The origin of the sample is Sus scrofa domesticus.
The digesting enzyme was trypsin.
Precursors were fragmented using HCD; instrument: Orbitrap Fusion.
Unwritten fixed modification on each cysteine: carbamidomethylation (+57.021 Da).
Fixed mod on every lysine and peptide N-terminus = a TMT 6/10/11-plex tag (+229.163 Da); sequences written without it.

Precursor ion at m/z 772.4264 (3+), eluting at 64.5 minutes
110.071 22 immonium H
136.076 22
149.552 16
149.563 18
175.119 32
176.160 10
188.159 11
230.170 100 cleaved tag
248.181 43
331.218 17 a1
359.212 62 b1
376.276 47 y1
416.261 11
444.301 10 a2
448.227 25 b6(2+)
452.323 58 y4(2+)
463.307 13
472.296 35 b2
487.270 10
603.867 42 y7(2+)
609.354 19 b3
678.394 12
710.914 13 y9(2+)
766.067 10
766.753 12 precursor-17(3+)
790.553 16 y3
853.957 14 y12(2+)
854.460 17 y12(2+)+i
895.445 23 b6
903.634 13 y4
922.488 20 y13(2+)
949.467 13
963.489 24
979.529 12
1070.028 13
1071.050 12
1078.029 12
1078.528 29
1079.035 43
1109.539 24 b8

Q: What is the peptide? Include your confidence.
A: EIHGNDVDGMDLGKK (confidence 99%)

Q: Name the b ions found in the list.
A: b1, b2, b3, b6 and b8.